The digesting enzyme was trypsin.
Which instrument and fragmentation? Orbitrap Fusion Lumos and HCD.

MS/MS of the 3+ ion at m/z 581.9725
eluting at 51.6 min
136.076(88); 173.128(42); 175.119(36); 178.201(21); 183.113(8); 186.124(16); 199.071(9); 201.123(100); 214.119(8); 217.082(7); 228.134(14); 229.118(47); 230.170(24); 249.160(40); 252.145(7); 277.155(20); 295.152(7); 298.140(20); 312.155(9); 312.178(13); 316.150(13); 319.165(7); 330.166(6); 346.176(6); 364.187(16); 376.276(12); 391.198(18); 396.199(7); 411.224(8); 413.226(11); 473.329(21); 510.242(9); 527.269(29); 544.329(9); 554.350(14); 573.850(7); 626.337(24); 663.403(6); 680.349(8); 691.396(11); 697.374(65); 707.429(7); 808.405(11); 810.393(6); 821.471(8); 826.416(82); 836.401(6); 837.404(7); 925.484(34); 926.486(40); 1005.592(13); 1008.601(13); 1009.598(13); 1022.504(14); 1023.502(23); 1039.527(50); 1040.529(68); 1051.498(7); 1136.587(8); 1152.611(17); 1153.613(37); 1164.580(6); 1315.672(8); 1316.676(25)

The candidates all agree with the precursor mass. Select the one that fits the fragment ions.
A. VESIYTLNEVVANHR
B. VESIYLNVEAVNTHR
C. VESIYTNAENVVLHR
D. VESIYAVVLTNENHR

Option B. How many b and y ions does each candidate match? 6 for A, 13 for B, 6 for C and 6 for D.

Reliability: 99%
Labelled peaks:
  136.076 immonium Y
  175.119 y1
  186.124 internal-NV-28
  199.071 internal-ES-18
  201.123 a2
  214.119 internal-NV
  217.082 internal-ES
  228.134 internal-LN
  229.118 b2
  249.160 internal-IY-28
  277.155 internal-IY
  295.152 y2-17
  298.140 b3-18
  312.155 internal-ESI-18
  312.178 y2
  316.150 b3
  330.166 internal-ESI
  346.176 internal-SIY-18
  364.187 internal-SIY
  391.198 internal-YLN
  396.199 y3-17
  411.224 b4-18
  413.226 y3
  510.242 y4-17
  527.269 y4
  626.337 y5
  680.349 y6-17
  697.374 y6
  808.405 y7-18
  826.416 y7
  925.484 y8
  926.486 y8 13C
  1022.504 y9-17
  1039.527 y9
  1152.611 y10
  1315.672 y11